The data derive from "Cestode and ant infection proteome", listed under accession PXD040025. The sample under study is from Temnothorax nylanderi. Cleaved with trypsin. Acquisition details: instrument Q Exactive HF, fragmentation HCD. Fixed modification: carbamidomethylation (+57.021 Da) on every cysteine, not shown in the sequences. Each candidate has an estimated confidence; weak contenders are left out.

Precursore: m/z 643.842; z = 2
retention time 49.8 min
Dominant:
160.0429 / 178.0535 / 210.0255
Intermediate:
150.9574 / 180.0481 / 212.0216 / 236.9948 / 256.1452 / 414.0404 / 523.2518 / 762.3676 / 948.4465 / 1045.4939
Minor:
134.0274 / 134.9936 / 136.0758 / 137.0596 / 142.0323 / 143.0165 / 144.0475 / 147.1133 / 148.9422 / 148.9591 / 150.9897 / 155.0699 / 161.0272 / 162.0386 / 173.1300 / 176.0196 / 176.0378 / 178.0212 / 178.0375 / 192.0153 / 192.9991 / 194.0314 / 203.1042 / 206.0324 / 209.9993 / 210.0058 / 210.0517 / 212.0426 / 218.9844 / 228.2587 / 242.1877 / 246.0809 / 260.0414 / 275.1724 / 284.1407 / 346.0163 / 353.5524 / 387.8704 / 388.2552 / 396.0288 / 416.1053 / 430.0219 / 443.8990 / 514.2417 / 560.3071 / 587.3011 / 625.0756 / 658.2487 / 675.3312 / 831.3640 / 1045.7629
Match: LKPWSN(+0.98)GDIGAK
Match confidence: secure
Modified residues: deamidation on N6; Formula: C58H91N15O18; Monoisotopic mass: 1285.6667 Da; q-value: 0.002; Residues the ladder does not order: G7-D8, G10-A11
Ions assigned:
y(1)	147.1133
b(2)	242.1877
y(3)	275.1724
y(4)	388.2552
y(10)-H2O++	514.2417
y(10)++	523.2518
y(6)	560.3071
y(11)++	587.3011
y(7)	675.3312
y(8)	762.3676
y(9)	948.4465
y(10)	1045.4939